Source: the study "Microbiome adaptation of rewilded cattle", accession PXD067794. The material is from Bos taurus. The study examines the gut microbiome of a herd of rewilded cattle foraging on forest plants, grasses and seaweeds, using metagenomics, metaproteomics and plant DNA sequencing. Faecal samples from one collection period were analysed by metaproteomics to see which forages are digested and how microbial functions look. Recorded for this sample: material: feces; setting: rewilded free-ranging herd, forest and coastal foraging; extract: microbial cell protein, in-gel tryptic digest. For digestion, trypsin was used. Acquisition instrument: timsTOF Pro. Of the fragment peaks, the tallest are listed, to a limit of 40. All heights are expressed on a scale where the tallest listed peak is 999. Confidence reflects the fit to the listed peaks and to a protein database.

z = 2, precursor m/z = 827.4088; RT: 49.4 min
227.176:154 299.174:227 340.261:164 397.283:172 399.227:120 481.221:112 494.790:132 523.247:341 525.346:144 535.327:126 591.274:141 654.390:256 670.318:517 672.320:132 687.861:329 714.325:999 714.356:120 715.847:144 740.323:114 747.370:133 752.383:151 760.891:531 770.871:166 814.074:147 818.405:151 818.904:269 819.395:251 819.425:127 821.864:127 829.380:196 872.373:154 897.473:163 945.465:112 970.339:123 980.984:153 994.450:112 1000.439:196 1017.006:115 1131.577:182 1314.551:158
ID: IILGQEQDSFGGKFD [99%]
Mods: none
Error: -0.9 ppm
Matched intensity: 64%
Bond coverage: 11 of 14
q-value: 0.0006
Organism: Bos taurus
Cleavage: one end was not made by the enzyme
Fragment matches: 227.176: b2, 299.174: internal LGQ, 340.261: b3, 397.283: b4, 523.247: y5, 525.346: b5, 654.390: b6, 670.318: y6, 714.325: y13^2, 740.323: y7-NH3, 752.383: b14-NH3^2, 760.891: b14^2, 770.871: y14^2, 818.405: precursor-H2O^2, 818.904: precursor-NH3^2, 872.373: y8, 897.473: b8, 1000.439: y9, 1131.577: b10, 1314.551: y12